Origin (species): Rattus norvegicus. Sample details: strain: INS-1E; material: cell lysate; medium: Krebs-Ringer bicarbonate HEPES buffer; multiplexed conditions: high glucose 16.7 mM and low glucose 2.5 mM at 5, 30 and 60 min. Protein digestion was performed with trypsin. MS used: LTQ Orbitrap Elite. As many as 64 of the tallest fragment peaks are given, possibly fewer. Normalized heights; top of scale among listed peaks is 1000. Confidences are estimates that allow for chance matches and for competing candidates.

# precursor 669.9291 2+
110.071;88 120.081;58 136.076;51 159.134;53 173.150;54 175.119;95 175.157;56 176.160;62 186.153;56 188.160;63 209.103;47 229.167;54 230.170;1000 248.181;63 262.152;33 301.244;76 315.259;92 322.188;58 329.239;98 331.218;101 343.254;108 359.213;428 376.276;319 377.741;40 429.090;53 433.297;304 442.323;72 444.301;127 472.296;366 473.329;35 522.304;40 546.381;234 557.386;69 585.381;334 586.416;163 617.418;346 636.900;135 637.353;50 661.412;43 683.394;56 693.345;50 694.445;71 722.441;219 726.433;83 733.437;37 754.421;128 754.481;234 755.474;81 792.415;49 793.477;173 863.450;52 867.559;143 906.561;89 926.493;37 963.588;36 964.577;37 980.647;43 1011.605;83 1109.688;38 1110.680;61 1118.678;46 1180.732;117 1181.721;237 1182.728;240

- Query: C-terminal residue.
  Lysine, K.

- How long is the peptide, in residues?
  Length: 8 residues.

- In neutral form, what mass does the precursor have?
  Applying (m/z − 1.00728) × 2 yields 1337.844 Da.

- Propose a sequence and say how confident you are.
  * [TMT6plex]-EILHAIGK[TMT6plex]	firm

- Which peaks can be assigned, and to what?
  {"376.28": "y1", "433.30": "y2", "546.38": "y3", "617.42": "y4", "754.48": "y5", "377.74": "y5^2+", "867.56": "y6", "980.65": "y7", "359.21": "b1", "472.30": "b2", "585.38": "b3", "722.44": "b4", "793.48": "b5", "906.56": "b6", "963.59": "b7", "331.22": "a1", "444.30": "a2", "557.39": "a3", "694.45": "a4", "661.41": "p-NH3^2+", "209.10": "HA internal", "322.19": "LHA internal", "110.07": "immonium H", "230.17": "intact tag"}

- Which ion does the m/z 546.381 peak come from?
  m/z 546.381 is due to y3, that is, the last 3 residues (IGK), charge 1+.

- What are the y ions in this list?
  y1, y2, y3, y4, y5, y6 and y7.

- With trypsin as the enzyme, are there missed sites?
  Missed sites: 0.

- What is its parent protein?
  Amine oxidase [flavin-containing] B (Maob, P19643), residues 449 to 456.